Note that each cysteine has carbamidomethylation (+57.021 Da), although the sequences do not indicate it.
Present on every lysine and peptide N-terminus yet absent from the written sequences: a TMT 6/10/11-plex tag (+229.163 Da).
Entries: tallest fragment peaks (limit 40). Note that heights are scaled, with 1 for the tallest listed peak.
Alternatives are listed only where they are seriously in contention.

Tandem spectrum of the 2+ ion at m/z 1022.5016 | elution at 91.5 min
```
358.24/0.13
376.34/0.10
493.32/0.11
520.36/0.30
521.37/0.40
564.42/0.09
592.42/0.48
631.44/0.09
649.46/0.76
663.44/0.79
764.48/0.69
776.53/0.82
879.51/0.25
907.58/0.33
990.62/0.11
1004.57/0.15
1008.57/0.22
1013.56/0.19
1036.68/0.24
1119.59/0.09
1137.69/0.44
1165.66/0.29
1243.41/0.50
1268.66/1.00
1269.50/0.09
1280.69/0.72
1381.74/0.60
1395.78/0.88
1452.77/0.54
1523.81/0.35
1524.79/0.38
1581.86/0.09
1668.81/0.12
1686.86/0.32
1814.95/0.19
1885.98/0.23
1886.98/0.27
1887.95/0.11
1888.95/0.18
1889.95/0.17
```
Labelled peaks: 376.34 -> y1 +K, 520.36 -> y3 +GS, 649.46 -> y4 +E, 764.48 -> y5 +D, 879.51 -> y6 +D, 1008.57 -> y7 +E, 1137.69 -> y8 +E, 1268.66 -> y9 +M, 1381.74 -> y10 +I, 1452.77 -> y11 +A, 1523.81 -> y12 +A, 1686.86 -> y13 +Y, 358.24 -> b2 +GA, 521.37 -> b3 +Y, 592.42 -> b4 +A, 663.44 -> b5 +A, 776.53 -> b6 +I, 907.58 -> b7 +M, 1036.68 -> b8 +E, 1165.66 -> b9 +E, 1280.69 -> b10 +D, 1395.78 -> b11 +D, 1524.79 -> b12 +E, 1581.86 -> b13 +G, 1668.81 -> b14 +S, 631.44 -> y4-H2O, 990.62 -> y7-H2O, 1119.59 -> y8-H2O, 493.32 -> a3, 564.42 -> a4, 1013.56 -> precursor-H2O^2+, 1269.50 -> y9 isotope
Leading candidate: GAYAAIMEEDDEGSK, 0.99
Modifications: only the fixed ones | Chemical formula: C81[13C]8H140N18[15N]2O32S | Precursor neutral mass: 2042.989 Da | Order not shown by the fragments: G1-A2

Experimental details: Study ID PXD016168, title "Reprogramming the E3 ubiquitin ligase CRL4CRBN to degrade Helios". Taxon: Homo sapiens. Recorded for this sample: run type: fraction series; strain: Jurkat; material: cells; health: T-cell acute lymphoblastic leukemia cell line; time: 4 hours; tmt channels: vehicle (DMSO) x3, ALV1 1 µM, ALV2 1 µM; fraction: 18. The peptides come from proteins digested with trypsin. Precursors were fragmented using CID; instrument: Orbitrap Fusion Lumos. Fragment tolerance: 0.5 m/z.